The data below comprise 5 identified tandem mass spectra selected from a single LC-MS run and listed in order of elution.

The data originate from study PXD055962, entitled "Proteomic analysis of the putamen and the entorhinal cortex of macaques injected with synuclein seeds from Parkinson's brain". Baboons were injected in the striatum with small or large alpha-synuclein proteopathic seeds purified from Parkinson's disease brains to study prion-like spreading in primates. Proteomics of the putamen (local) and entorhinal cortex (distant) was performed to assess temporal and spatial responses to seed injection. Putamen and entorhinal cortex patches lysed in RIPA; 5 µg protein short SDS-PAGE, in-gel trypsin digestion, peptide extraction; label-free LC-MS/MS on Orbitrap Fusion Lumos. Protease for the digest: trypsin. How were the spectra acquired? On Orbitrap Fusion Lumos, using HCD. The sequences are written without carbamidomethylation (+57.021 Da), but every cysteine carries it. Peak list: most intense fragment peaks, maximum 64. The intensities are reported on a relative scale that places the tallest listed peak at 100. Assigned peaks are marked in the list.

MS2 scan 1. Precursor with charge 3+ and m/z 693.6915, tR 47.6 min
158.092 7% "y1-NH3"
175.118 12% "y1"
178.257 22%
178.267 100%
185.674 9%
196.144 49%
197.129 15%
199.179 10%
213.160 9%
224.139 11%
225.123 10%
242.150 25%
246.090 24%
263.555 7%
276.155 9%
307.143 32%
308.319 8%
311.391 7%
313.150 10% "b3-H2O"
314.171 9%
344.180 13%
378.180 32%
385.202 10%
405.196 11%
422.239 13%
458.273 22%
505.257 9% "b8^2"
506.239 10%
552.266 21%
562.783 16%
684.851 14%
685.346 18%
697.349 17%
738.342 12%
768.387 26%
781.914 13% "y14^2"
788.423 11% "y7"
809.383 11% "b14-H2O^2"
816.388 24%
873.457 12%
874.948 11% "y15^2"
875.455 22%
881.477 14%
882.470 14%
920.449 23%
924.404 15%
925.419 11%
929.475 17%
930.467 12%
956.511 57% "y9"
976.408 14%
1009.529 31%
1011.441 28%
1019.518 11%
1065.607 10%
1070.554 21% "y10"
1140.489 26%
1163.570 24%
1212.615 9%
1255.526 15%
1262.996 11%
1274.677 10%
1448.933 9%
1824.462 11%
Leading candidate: SDKWIEIHNPATNEVIGR (confidence 0.90)
Mass error: -0.9 ppm
Bond coverage: 6 of 17
Source protein: Methylmalonate-semialdehyde/malonate-semialdehyde dehydrogenase [acylating], mitochondrial (ALDH6A1, A0A8I5R9H7)
Neutral mass: 2078.053 Da
Residues whose order the peaks leave open: S1-K3, I5-H8, P10-A11, T12-G17

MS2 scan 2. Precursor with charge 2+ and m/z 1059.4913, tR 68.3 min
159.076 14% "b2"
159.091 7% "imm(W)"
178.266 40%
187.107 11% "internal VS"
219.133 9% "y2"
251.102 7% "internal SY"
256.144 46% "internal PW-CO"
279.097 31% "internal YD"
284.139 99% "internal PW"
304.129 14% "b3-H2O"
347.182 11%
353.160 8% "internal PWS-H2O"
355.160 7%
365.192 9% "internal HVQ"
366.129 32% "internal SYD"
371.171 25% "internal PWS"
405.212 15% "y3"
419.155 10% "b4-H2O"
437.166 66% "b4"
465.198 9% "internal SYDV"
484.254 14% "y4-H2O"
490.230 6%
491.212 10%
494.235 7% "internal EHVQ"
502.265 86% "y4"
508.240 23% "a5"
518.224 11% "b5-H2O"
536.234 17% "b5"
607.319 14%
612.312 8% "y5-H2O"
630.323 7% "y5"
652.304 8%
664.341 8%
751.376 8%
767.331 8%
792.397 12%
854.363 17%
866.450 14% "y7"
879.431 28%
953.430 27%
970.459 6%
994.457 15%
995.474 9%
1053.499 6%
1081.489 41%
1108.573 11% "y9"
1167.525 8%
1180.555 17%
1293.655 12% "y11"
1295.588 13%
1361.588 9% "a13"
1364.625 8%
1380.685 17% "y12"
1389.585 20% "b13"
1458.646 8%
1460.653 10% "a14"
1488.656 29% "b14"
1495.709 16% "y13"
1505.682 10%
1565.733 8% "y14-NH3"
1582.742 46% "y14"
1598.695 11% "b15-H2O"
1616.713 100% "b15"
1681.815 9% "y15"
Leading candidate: ASYDVSDSGQLEHVQPWSI (confidence 0.99)
Mass error: -1.0 ppm
Bond coverage: 13 of 18
Source protein: ATP-dependent 6-phosphofructokinase (PFKP, A0A8I5N1Y0)
Neutral mass: 2116.968 Da
Residues whose order the peaks leave open: A1-S2, Y3-D4, G9-Q10, L11-E12, S18-I19

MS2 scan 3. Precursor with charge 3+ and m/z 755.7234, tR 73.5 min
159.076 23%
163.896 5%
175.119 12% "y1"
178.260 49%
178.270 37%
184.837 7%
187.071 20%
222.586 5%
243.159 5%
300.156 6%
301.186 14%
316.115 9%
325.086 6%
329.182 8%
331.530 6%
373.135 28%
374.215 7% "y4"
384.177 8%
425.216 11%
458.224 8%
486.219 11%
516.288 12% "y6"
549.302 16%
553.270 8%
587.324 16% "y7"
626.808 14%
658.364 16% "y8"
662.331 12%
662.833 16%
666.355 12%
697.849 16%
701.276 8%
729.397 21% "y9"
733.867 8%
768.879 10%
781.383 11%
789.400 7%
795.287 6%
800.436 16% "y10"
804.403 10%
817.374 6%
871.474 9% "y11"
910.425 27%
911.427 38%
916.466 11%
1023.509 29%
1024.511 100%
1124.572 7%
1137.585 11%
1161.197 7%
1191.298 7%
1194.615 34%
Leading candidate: GLGPLAEATAAGDGAAAAAAAAAAGAAR (confidence 0.90)
Mass error: -1.1 ppm
Bond coverage: 8 of 27
Source protein: Striatin (STRN, A0A096NR62)
Neutral mass: 2264.148 Da
Residues whose order the peaks leave open: G1-A17, G25-A27
Probably mixed in: DAEGILEDLQSYR (2+, m/z 754.86): b2 187.071, b3 316.115, b4 373.135, y3 425.216, b5 486.219, y4 553.270, y5 666.355, y6 781.383, y7 910.425, y8 1023.509

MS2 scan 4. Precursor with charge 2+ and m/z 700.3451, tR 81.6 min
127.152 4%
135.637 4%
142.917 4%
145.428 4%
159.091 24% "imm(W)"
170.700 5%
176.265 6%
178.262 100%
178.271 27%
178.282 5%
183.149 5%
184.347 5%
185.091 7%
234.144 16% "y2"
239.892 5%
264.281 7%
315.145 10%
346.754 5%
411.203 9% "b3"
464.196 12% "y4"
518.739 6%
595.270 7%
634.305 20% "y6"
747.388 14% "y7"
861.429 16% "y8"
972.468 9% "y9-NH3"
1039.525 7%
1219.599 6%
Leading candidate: (pyro)-QIWQNLGLDDSK (confidence 0.99)
Mass error: -1.6 ppm
Bond coverage: 6 of 11
Source protein: Alanine--tRNA ligase (AARS, A0A096NPI6)
Neutral mass: 1398.676 Da
Residues whose order the peaks leave open: Q1-W3, G7-L8, S11-K12

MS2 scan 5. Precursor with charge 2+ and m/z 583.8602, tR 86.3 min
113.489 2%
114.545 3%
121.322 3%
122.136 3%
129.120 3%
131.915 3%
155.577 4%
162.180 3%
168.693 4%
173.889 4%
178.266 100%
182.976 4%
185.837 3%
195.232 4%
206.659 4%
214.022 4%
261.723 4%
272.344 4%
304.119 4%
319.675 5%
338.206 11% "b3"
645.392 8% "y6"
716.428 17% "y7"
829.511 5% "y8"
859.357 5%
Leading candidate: (pyro)-QLIIASIGQLK (confidence 0.90)
Mass error: -1.0 ppm
Bond coverage: 3 of 10
Source protein: Tubulin-specific chaperone E (TBCE, A0A096N7W2)
Neutral mass: 1165.706 Da
Residues whose order the peaks leave open: Q1-I3, S6-K11